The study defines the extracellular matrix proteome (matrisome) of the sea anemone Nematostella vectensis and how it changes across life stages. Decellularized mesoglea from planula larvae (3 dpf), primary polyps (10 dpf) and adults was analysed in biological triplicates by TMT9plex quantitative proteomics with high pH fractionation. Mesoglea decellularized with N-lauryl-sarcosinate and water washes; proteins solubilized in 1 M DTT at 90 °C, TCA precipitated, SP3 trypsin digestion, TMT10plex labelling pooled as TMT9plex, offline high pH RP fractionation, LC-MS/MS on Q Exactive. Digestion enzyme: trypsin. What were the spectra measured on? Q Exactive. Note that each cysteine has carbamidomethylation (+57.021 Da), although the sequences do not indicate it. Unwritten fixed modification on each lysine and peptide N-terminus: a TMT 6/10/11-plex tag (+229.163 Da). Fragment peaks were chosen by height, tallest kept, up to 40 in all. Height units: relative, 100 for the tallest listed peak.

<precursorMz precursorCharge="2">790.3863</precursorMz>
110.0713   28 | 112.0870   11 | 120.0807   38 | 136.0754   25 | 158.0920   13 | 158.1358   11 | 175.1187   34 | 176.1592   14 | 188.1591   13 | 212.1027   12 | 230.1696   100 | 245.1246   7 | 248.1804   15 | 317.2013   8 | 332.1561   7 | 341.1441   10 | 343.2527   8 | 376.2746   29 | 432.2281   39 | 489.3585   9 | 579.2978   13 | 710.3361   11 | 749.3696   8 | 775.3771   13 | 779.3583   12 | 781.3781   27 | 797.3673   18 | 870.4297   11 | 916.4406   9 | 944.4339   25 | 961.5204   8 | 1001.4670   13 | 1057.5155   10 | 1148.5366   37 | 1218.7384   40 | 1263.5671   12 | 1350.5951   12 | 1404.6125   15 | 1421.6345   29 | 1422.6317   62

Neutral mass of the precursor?
Result 1578.758 Da; calc: (m/z − 1.00728) × 2.

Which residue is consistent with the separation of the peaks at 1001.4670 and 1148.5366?
Peak-to-peak difference 147.0696; matches phenylalanine (F), residue mass 147.0684.

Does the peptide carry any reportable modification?
Nope.

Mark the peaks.
175.1187,y1 +R
870.4297,y8
1001.4670,y9 +M
1148.5366,y10 +F
1263.5671,y11 +D
317.2013,b1 +S
432.2281,b2 +D
579.2978,b3 +F
710.3361,b4 +M
797.3673,b5 +S
944.4339,b6 +F
1057.5155,b7 +I
158.0920,y1-NH3
245.1246,y2-NH3
332.1561,y3-NH3
779.3583,b5-H2O
916.4406,a6
781.3781,precursor-H2O^2
112.0870,R-NH3 immonium
120.0807,F immonium
230.1696,whole tag

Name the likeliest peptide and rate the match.
SDFMSFISSSSR [almost certain, 99%]